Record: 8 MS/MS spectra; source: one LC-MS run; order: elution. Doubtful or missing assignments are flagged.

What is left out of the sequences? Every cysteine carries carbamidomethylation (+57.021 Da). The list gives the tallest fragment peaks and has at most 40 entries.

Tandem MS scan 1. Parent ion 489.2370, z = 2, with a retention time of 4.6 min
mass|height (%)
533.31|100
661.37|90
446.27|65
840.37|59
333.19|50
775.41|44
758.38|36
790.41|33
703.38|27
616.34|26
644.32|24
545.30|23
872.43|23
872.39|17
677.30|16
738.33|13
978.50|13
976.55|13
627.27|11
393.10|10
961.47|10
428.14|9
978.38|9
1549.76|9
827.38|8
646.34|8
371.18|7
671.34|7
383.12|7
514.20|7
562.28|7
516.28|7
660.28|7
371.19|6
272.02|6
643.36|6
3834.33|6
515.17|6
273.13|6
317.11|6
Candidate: DSNQSIGTR
Match probability: 0.99
Runners-up: none
Elemental formula: C37H64N14O17 | Calculated mass: 976.4574 Da | Neutral mass: 976.459 Da | Order not shown by the fragments: D1-S2, G7-R9
Fragment matches: 533.31: y5, 661.37: y6, 446.27: y4, 333.19: y3, 775.41: y7, 758.38: y7-17, 627.27: b6-18, 428.14: b4-17, 514.20: b5-18, 516.28: y5-17, 643.36: y6-18, 515.17: b5-17, 317.11: b3

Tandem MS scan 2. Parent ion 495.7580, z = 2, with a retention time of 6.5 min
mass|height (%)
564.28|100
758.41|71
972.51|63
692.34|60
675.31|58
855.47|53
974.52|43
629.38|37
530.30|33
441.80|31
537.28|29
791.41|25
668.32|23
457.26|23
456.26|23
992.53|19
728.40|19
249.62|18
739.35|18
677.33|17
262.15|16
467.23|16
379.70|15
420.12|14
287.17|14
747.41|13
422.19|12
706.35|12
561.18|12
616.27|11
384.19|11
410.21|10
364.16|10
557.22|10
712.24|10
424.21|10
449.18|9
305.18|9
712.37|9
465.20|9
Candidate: QAVQGAMASK
Match probability: 0.90
Runners-up: none
Elemental formula: C40H71N13O14S | Calculated mass: 989.4964 Da | Neutral mass: 989.501 Da | Order not shown by the fragments: Q1-A2, G5-M7, A8-K10
Fragment matches: 564.28: y6, 692.34: y7, 675.31: y7-17, 537.28: b6-18, 791.41: y8, 668.32: b7-18, 739.35: b8-18, 467.23: b5-17, 287.17: y3-18, 410.21: b4-17, 305.18: y3

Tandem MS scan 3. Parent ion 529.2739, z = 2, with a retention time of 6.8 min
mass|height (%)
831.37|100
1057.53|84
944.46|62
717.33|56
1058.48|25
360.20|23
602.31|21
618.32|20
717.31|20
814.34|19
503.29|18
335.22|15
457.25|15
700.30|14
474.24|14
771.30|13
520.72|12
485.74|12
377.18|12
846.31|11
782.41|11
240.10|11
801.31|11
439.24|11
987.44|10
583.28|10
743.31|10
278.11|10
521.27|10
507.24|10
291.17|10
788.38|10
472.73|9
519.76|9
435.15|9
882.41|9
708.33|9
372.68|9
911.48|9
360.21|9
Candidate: ILNDQNGQR
Match probability: 0.99
Runners-up: none
Elemental formula: C42H72N16O16 | Calculated mass: 1056.5312 Da | Neutral mass: 1056.533 Da | Order not shown by the fragments: G7-R9
Fragment matches: 831.37: y7, 944.46: y8, 717.33: y6, 360.20: y3, 602.31: y5, 814.34: y7-17, 700.30: y6-17, 474.24: y4, 472.73: y8(2+)

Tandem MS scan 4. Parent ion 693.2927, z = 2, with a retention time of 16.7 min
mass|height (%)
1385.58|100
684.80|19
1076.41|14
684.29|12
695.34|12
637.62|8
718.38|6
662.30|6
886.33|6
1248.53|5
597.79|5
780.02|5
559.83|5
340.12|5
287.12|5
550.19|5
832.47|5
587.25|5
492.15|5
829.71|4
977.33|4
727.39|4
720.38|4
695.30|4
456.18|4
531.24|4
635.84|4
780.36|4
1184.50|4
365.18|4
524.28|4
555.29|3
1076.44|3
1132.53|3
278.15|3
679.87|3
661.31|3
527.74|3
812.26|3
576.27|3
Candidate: HSESDNCFVYK
Match probability: 0.70
Runners-up: none
Neutral mass: 1384.571 Da
Fragment matches: 1385.58: precursor, 1076.41: b9, 684.29: precursor-18(2+), 1248.53: y10, 977.33: b8, 812.26: b7-18

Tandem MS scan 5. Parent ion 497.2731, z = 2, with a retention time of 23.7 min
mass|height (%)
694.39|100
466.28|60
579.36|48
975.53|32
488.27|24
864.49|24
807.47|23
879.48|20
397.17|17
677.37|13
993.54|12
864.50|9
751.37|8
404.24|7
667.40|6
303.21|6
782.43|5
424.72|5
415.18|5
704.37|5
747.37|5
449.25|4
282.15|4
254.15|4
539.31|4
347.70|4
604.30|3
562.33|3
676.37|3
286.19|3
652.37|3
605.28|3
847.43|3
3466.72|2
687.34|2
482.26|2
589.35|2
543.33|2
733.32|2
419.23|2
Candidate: EGLDIYKR
Match probability: 0.98
Runners-up: none
Elemental formula: C44H72N12O14 | Calculated mass: 992.5291 Da | Neutral mass: 992.532 Da | Order not shown by the fragments: K7-R8
Fragment matches: 694.39: y5, 466.28: y3, 579.36: y4, 488.27: precursor-18(2+), 864.49: y7, 807.47: y6, 397.17: b4-18, 677.37: y5-17, 993.54: precursor, 404.24: y6(2+), 303.21: y2, 415.18: b4, 282.15: b3-18, 347.70: y5(2+), 562.33: y4-17, 676.37: y5-18, 286.19: y2-17

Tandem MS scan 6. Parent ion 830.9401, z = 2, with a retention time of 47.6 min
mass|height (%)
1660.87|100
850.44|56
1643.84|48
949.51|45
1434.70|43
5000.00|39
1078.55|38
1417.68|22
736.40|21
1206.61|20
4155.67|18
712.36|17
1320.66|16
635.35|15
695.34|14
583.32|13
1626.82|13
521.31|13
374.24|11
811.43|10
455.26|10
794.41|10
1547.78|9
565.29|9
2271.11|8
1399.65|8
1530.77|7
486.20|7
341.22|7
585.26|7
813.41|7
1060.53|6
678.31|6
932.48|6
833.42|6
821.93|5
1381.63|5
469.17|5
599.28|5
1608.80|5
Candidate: LINNQELNTNFNVK
Match probability: 0.90
Runners-up: none
Elemental formula: C72H117N21O24 | Calculated mass: 1659.8580 Da | Neutral mass: 1659.866 Da | Order not shown by the fragments: L7-K14
Fragment matches: 1660.87: precursor, 949.51: y8, 1434.70: y12, 1078.55: y9, 1417.68: y12-17, 1206.61: y10, 712.36: b6, 1320.66: y11, 695.34: b6-17, 583.32: b5, 455.26: b4, 1547.78: y13, 1530.77: y13-17, 486.20: NNQE internal, 341.22: b3, 1060.53: y9-18, 932.48: y8-17, 821.93: precursor-18(2+)

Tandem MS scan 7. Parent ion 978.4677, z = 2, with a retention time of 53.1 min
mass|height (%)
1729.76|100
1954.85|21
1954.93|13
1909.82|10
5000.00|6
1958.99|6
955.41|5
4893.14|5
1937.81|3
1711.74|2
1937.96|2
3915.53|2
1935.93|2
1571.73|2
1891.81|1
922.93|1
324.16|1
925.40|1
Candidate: IIPPEPDNTTDVEDCIK
Match probability: 0.40
Runners-up: ILPPEPDNTTDVEDCIK, probability 0.20
These differ only by I and L, which have the same mass.
Neutral mass: 1954.921 Da
Fragment matches for the first candidate: 1729.76: y15, 1711.74: y15-18, 324.16: PPE internal

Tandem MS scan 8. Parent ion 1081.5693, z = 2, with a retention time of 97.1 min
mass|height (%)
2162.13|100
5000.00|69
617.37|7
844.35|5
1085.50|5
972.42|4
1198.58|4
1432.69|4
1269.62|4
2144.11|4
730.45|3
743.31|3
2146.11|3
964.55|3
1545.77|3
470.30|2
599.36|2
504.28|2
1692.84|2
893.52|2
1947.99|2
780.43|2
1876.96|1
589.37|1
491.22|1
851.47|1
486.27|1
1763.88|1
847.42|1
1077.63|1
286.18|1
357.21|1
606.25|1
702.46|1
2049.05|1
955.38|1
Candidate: LTALAFAFFDGYRSKQQAK
Match probability: 0.90
Runners-up: none
Elemental formula: C101H152N26O27 | Calculated mass: 2161.1320 Da | Neutral mass: 2161.124 Da | Order not shown by the fragments: A7-K19
Fragment matches: 2162.13: precursor, 617.37: b6, 1545.77: y13, 470.30: b5, 599.36: b6-18, 1692.84: y14, 1947.99: y17, 1876.96: y16, 1763.88: y15, 286.18: b3, 2049.05: y18

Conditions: The sample was taken from Adineta vaga. Soluble protein extraction by Dounce lysis, dialysis, FASP tryptic digestion, nanoUHPLC (C18 25 cm) on timsTOF Pro (Bruker) nanoLC-MS/MS. The sample: material: whole animal soluble protein extract. Enzyme used for proteolysis: trypsin. Acquired on timsTOF Pro.